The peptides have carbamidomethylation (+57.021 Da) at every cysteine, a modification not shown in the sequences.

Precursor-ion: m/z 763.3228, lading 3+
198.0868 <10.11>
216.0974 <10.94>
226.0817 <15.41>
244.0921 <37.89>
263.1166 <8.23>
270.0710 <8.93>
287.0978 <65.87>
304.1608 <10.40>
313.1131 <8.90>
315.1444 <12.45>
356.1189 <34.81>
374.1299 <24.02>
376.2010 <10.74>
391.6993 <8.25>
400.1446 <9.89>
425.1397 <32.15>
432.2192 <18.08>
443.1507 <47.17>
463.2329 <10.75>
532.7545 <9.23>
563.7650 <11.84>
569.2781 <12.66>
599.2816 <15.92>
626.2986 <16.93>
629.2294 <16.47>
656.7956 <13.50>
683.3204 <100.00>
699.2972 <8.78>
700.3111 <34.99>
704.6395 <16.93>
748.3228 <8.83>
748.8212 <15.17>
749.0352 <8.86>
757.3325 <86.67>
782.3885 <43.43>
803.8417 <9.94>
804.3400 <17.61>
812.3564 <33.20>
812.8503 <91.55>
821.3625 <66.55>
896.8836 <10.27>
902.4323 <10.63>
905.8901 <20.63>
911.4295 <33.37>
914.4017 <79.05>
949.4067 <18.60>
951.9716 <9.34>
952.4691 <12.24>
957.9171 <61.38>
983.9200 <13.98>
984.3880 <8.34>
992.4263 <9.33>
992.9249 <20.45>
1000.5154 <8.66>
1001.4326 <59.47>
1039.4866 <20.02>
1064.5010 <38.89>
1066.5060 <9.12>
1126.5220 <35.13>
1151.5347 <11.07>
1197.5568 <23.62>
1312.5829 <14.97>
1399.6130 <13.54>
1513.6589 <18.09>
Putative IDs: {"[Carbamyl]-DQSSWQNSDASQEVGGHQER": "99%"}
Chemical formula: C90H134N32O39 | Explained intensity: 79% | Bond coverage: 17 of 19 | Precursor neutral mass: 2286.947 Da | Residues the ladder does not order: D1-Q2, E19-R20
Interpreted peaks:
683.3204 → y6
812.8503 → y15-NH3++
757.3325 → y14++
914.4017 → y16++
821.3625 → y15++
287.0978 → b2
957.9171 → y17++
1001.4326 → y18++
443.1507 → b4-H2O
782.3885 → y7
1126.5220 → y10
700.3111 → y13++
356.1189 → b3-H2O
911.4295 → y8
812.3564 → y15-H2O++
374.1299 → b3
1197.5568 → y11
905.8901 → y16-NH3++
992.9249 → y18-NH3++
1039.4866 → y9
949.4067 → y17-NH3++
1513.6589 → y14
432.2192 → y3
626.2986 → y5
629.2294 → b5-H2O
599.2816 → y11++
748.8212 → y14-NH3++
1312.5829 → y12
1399.6130 → y13
656.7956 → y12++
569.2781 → y4
315.1444 → int. WQ
563.7650 → y10++
216.0974 → int. QS
304.1608 → y2
198.0868 → int. QS-H2O
992.4263 → y18-H2O++
270.0710 → b2-NH3
748.3228 → y14-H2O++
984.3880 → b18-NH3++
391.6993 → y7++

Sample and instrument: Origin (species): Homo sapiens. Sample details: strain: BT-474; material: cultured breast cancer cells; extract: full proteome, hydrophilic strong anion exchange fractionation; fraction: 17. Digest: trypsin. Fragment ions were generated by HCD.